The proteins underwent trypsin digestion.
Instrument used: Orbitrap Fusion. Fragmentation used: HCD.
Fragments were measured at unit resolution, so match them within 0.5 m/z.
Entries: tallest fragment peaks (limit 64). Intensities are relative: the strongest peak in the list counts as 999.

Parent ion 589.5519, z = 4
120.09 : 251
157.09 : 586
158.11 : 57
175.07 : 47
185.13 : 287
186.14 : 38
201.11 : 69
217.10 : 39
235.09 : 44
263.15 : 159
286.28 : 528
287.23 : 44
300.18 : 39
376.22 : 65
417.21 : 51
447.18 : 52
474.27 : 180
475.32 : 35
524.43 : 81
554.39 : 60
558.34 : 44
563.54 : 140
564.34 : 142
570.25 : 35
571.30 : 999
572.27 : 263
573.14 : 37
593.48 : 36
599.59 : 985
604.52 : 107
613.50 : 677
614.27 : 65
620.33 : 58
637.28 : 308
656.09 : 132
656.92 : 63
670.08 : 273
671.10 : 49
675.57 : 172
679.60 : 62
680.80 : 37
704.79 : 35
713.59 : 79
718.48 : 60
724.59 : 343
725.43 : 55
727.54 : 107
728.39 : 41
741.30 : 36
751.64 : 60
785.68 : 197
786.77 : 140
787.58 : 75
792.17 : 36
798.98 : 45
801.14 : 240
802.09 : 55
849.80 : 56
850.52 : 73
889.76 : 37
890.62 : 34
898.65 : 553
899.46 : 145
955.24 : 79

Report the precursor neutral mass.
It comes to 2354.178 Da, via (m/z − 1.00728) × 4.

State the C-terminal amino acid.
It is arginine (R).

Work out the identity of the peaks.
y(1) +R at 175.07, y(5) at 417.21, y(6) +G at 474.27, y(7) +P at 571.30, y(7)^2 at 286.28, y(15)^2 at 785.68, y(17)^2 +PE at 898.65, y(17)^3 at 599.59, y(18)^2 +L at 955.24, y(18)^3 at 637.28, y(19)^3 +D at 675.57, y(20)^3 +F at 724.59, b(2) +AL at 185.13, b(4) +FD at 447.18, a(2) or y(1)-H2O at 157.09, b(11)-H2O^2 or y(13)^2 at 656.09, imm(F) at 120.09, y(6) M+1 at 475.32, y(7) M+1 at 572.27

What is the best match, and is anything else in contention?
ALFDLPEEEKRGYHVPGGGGAR
Reliability: very high, 99%

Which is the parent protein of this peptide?
2-oxoglutarate-dependent ethylene/succinate-forming enzyme (SB4_01185, A0A147J2Y0, Sphingomonas sanguinis), residues 59 to 80; number of other genes with the same peptide: 4.

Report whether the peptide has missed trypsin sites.
Missed cleavage count: 2; located after K10 and R11.

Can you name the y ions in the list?
y1, y5, y6, y7, y15, y17, y18, y19 and y20.

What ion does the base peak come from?
You are looking at y(7) at m/z 571.30, which corresponds to the last 7 residues (PGGGGAR), charge 1+.